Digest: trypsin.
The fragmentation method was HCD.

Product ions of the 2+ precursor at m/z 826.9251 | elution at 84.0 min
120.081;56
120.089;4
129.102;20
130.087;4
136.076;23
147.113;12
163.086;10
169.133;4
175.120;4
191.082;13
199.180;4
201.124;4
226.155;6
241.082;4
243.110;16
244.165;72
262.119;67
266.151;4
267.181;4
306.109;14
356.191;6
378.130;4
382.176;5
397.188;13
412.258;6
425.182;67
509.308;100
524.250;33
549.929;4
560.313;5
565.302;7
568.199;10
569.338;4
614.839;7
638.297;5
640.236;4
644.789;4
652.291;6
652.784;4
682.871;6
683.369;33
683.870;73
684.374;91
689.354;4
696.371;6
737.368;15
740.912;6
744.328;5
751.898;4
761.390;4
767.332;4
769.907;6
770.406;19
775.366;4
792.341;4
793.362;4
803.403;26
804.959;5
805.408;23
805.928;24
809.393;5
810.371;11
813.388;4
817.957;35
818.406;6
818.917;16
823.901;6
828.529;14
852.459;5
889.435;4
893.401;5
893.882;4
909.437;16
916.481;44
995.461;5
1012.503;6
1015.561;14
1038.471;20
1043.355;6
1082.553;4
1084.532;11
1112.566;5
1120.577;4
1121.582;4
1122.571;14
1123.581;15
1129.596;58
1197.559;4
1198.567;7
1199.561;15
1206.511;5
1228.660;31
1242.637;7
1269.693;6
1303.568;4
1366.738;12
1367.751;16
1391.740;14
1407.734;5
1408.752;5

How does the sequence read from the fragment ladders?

The precursor has m/z 826.9251 and charge 2+, which gives a neutral mass of 1651.836 Da.

y series read C-terminus first; origin at water plus a proton (19.018):
y1 147.113: +128.095 = K
y? 560.313: +413.200 = an open gap
y? 689.354: +129.041 = E
y? 803.403: +114.049 = N
y? 916.481: +113.078 = L/I
y? 1015.561: +99.080 = V
y? 1129.596: +114.035 = N
y? 1228.660: +99.064 = V
y? 1391.740: +163.080 = Y
Taking the last y ion from MH+ leaves 261.10 = possibly F + N

b series read N-terminus first; origin at a proton (1.007):
b2 262.119: +261.112 = possibly F + N
b3 425.182: +163.063 = Y
b4 524.250: +99.068 = V
b5 638.297: +114.047 = N
b6 737.368: +99.071 = V

Combined: [261.112 Da]YVNVLNE[413.200 Da]K. These steps give only the mass of each gap. Any L could be I.

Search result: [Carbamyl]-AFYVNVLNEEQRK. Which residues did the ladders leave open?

[Carbamyl]-AF accounts for the 261.112 gap (calc. 261.111).
EQR accounts for the 413.200 gap (calc. 413.202).
The whole peptide comes to 1651.832 Da, against 1651.836 measured.

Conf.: high, 99%
Fragment ions:
| m/z | ion |
|---|---|
| 120.081 | imm(F) |
| 129.102 | y_1-H2O |
| 130.087 | y_1-NH3 |
| 136.076 | imm(Y) |
| 147.113 | y_1 |
| 262.119 | b_2 |
| 397.188 | a_3 |
| 425.182 | b_3 |
| 524.250 | b_4 |
| 560.313 | y_4 |
| 565.302 | y_9^2 |
| 614.839 | y_10^2 |
| 638.297 | b_5 |
| 689.354 | y_5 |
| 696.371 | y_11^2 |
| 737.368 | b_6 |
| 761.390 | y_12-NH3^2 |
| 769.907 | y_12^2 |
| 803.403 | y_6 |
| 818.406 | parent-NH3^2 |
| 916.481 | y_7 |
| 1015.561 | y_8 |
| 1112.566 | y_9-NH3 |
| 1129.596 | y_9 |
| 1228.660 | y_10 |
| 1391.740 | y_11 |